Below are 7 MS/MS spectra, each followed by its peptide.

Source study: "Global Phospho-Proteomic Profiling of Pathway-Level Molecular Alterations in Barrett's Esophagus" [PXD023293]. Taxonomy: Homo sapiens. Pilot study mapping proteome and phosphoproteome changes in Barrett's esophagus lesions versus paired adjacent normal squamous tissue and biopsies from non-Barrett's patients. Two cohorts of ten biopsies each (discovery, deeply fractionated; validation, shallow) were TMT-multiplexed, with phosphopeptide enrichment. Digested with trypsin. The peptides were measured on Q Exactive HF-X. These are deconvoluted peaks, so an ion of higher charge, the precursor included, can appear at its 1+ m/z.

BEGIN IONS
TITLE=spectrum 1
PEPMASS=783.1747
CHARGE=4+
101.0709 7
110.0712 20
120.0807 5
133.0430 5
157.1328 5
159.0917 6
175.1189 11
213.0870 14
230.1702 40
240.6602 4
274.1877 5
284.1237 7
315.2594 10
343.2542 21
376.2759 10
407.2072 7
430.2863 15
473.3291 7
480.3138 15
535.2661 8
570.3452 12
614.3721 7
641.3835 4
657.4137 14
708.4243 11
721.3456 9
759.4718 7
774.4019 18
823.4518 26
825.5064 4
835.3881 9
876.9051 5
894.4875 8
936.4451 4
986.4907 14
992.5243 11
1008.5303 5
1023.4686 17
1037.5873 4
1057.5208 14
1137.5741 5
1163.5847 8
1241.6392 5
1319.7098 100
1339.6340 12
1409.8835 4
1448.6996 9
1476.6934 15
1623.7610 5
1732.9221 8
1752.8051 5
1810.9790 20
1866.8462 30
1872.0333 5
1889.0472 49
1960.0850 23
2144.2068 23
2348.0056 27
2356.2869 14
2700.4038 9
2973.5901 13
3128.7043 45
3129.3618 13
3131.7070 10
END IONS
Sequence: (tmt)-LSPSC(cam)PDALAPK(tmt)DPC(cam)TANPFRK(tmt) (0.90)
Mass error: -0.7 ppm
Share of listed intensity explained: 51%
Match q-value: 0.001
Ion assignments:
immonium F: 120.0807
immonium C(cam): 133.0430
internal-PD: 213.0870
cleaved tag: 230.1702
internal-PDA: 284.1237
a1: 315.2594
b1: 343.2542
y1: 376.2759
b2: 430.2863
internal-PK(tmt)D: 570.3452
b4: 614.3721
internal-APK(tmt)D: 641.3835
y4-NH3: 759.4718
b5: 774.4019
b7: 986.4907
b8: 1057.5208
b10: 1241.6392
y9: 1319.7098
b13: 1810.9790
y12-NH3: 1872.0333
y12: 1889.0472
y13: 1960.0850
y15: 2144.2068
y17: 2356.2869
y20: 2700.4038

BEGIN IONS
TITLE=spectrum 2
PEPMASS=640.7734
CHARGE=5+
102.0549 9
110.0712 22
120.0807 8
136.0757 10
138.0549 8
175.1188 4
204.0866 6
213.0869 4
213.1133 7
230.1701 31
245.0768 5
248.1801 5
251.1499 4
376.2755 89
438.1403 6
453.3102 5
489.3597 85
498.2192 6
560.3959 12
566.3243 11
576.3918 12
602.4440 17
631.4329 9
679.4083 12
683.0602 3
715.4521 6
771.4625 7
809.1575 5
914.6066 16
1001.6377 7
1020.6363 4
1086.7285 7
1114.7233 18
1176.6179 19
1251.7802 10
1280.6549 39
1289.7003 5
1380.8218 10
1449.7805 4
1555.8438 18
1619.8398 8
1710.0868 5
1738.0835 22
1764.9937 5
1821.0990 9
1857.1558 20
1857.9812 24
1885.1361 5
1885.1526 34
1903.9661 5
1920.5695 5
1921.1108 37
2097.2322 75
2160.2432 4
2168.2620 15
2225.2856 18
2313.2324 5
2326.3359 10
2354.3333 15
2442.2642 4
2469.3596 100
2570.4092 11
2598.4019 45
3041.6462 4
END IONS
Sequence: (tmt)-VLK(tmt)DSLHEK(tmt)FPDAGEDELLK(tmt) (0.99)
Mass error: -0.2 ppm
Share of listed intensity explained: 68%
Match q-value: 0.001
Ion assignments:
immonium E: 102.0549
immonium H: 110.0712
immonium F: 120.0807
internal-PD: 213.0869
cleaved tag: 230.1701
internal-ED: 245.0768
internal-LH: 251.1499
y1: 376.2755
y2: 489.3597
y3: 602.4440
b4: 914.6066
b5: 1001.6377
a6: 1086.7285
b6: 1114.7233
b7: 1251.7802
b8: 1380.8218
a9: 1710.0868
b9: 1738.0835
a10: 1857.1558
b10: 1885.1526
b12: 2097.2322
b13: 2168.2620
b14: 2225.2856
a15: 2326.3359
b15: 2354.3333
b16: 2469.3596
a17: 2570.4092
b17: 2598.4019

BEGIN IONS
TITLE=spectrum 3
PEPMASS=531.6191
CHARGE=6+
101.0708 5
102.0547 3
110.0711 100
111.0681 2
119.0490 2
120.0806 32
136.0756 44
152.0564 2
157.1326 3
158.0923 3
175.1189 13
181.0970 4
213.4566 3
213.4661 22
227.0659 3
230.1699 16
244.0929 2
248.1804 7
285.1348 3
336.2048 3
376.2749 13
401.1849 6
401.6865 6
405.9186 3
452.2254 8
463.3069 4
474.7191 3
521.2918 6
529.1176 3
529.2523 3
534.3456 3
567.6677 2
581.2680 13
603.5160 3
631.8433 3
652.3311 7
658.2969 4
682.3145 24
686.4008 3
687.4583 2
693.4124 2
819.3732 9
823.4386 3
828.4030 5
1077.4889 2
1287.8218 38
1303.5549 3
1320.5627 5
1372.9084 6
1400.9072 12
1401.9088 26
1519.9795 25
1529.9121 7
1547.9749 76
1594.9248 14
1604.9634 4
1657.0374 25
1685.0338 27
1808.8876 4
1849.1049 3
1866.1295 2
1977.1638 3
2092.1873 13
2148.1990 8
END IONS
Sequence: (tmt)-DK(tmt)K(tmt)VELFHYQDGAFHTEYNR (0.99)
Mass error: -0.0 ppm
Share of listed intensity explained: 71%
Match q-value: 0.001
Ion assignments:
immonium Q: 101.0708
immonium E: 102.0547
immonium H: 110.0711
immonium F: 120.0806
immonium Y: 136.0756
y1-NH3: 158.0923
y1: 175.1189
cleaved tag: 230.1699
internal-QD: 244.0929
internal-FH: 285.1348
y6-H2O^2+: 401.1849
y3: 452.2254
y7-H2O^2+: 474.7191
y4: 581.2680
y5: 682.3145
y6: 819.3732
b5: 1287.8218
y11-NH3: 1320.5627
a6: 1372.9084
b6: 1400.9072
a7: 1519.9795
b7: 1547.9749
a8: 1657.0374
b8: 1685.0338
b12: 2148.1990

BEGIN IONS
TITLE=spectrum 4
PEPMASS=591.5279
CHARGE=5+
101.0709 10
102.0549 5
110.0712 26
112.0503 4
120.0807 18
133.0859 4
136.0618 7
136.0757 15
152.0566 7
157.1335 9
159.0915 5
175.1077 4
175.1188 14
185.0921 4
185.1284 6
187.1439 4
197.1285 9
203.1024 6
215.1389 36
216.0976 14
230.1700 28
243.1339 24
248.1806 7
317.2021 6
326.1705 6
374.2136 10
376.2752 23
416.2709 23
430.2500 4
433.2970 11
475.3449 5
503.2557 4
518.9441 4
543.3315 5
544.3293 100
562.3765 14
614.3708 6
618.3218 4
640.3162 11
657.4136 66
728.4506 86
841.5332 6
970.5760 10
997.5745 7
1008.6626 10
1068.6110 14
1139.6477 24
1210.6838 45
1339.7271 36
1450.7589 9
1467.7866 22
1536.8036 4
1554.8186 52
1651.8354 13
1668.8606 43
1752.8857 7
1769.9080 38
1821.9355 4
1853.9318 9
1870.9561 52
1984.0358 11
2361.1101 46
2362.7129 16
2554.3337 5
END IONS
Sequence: (tmt)-SVQLAIEITTNSQEAAAK(tmt)HEAQR (0.99)
Mass error: -0.1 ppm
Share of listed intensity explained: 80%
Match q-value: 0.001
Ion assignments:
immonium Q: 101.0709
immonium E: 102.0549
immonium H: 110.0712
internal-LA-CO: 157.1335
internal-TT-CO: 175.1077
y1: 175.1188
internal-TT-H2O: 185.0921
internal-LA: 185.1284
internal-IT-CO: 187.1439
internal-IT-H2O: 197.1285
internal-TT: 203.1024
internal-IT: 215.1389
internal-TN: 216.0976
cleaved tag: 230.1700
internal-IE: 243.1339
b1: 317.2021
y3: 374.2136
b2: 416.2709
y4: 503.2557
y12^3+: 518.9441
b3: 544.3293
y5: 640.3162
b4: 657.4136
b5: 728.4506
b6: 841.5332
b7: 970.5760
y6: 997.5745
y7: 1068.6110
y8: 1139.6477
y9: 1210.6838
y10: 1339.7271
y11-NH3: 1450.7589
y11: 1467.7866
y12-H2O: 1536.8036
y12: 1554.8186
y13-NH3: 1651.8354
y13: 1668.8606
y14-NH3: 1752.8857
y14: 1769.9080
y15-NH3: 1853.9318
y15: 1870.9561
y16: 1984.0358

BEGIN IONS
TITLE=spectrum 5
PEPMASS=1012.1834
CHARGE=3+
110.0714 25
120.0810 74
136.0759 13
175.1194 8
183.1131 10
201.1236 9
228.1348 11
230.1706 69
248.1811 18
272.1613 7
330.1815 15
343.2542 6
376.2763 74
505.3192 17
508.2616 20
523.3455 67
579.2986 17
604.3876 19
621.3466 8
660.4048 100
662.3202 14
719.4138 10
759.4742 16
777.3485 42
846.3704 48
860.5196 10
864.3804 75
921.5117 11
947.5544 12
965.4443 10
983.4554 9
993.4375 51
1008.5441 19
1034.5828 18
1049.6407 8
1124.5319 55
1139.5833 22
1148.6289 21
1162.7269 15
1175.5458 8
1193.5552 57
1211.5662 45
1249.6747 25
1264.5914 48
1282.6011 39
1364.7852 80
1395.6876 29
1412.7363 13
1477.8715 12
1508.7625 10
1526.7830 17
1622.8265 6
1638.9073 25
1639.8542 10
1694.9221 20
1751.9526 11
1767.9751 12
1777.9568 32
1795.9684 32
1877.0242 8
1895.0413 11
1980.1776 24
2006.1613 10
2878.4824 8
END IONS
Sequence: (tmt)-ESSEDSFLSAIINYTNSSTVHFK(tmt) (0.99)
Mass error: -1.8 ppm
Share of listed intensity explained: 68%
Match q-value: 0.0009
Ion assignments:
immonium H: 110.0714
immonium F: 120.0810
immonium Y: 136.0759
internal-LS-H2O: 183.1131
internal-LS: 201.1236
internal-IN: 228.1348
cleaved tag: 230.1706
internal-LSA: 272.1613
y1: 376.2763
y2: 523.3455
y3: 660.4048
b4: 662.3202
y4: 759.4742
b5: 777.3485
b6-H2O: 846.3704
y5: 860.5196
b6: 864.3804
y6: 947.5544
b7-H2O: 993.4375
y7: 1034.5828
b8: 1124.5319
y8: 1148.6289
b9-H2O: 1193.5552
b9: 1211.5662
y9: 1249.6747
b10-H2O: 1264.5914
b10: 1282.6011
b11: 1395.6876
y10: 1412.7363
b12: 1508.7625
y11: 1526.7830
b13: 1622.8265
y12: 1639.8542

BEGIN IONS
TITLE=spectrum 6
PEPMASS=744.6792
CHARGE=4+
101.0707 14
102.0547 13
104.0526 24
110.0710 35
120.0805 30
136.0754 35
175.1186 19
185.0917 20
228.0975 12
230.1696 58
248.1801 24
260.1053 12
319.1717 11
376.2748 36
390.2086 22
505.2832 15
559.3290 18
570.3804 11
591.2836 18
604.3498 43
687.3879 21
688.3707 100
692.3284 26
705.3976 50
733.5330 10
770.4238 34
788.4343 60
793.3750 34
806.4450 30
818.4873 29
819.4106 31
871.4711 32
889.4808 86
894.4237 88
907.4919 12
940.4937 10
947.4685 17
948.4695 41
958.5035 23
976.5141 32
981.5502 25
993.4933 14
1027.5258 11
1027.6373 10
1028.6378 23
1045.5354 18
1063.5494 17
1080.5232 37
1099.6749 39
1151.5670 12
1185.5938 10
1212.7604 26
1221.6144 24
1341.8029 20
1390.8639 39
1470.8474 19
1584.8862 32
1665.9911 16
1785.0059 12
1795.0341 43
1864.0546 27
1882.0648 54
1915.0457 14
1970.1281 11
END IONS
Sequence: (tmt)-K(tmt)SFK(tmt)PDFGAESIYGGFLLGVR (0.90)
Mass error: -0.4 ppm
Share of listed intensity explained: 22%
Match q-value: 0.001
Ion assignments:
immonium E: 102.0547
immonium F: 120.0805
immonium Y: 136.0754
y1: 175.1186
cleaved tag: 230.1696
y8: 818.4873
y9: 981.5502
b6: 1390.8639
b9: 1665.9911
b10: 1795.0341
b11-H2O: 1864.0546
b11: 1882.0648

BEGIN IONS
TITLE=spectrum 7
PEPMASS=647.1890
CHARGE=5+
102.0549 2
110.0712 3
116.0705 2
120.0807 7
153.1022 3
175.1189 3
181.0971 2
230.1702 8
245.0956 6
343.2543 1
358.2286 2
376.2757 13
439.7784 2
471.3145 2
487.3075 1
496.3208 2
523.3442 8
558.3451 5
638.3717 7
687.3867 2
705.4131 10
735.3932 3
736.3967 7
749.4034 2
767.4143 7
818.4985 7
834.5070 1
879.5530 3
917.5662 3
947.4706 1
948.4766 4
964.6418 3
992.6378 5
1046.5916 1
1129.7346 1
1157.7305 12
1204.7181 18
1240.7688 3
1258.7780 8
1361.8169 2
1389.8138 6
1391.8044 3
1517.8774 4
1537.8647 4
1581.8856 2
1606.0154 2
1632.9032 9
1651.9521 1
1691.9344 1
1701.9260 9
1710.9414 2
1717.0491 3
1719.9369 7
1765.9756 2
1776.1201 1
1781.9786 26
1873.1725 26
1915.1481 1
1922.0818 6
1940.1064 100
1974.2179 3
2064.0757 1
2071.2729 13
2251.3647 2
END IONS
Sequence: (tmt)-GISAFLVPM(ox)PTPGLTLGK(tmt)K(tmt)EDK(tmt) (0.98)
Mass error: -1.2 ppm
Share of listed intensity explained: 26%
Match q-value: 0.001
Ion assignments:
immonium E: 102.0549
immonium F: 120.0807
cleaved tag: 230.1702
y1: 376.2757
b3: 487.3075
b4: 558.3451
b5: 705.4131
b6: 818.4985
y10-H2O^2+: 879.5530
b7: 917.5662
y8: 1606.0154
y10: 1776.1201
y11: 1873.1725
y12: 1974.2179
y13: 2071.2729
y15-CH4SO: 2251.3647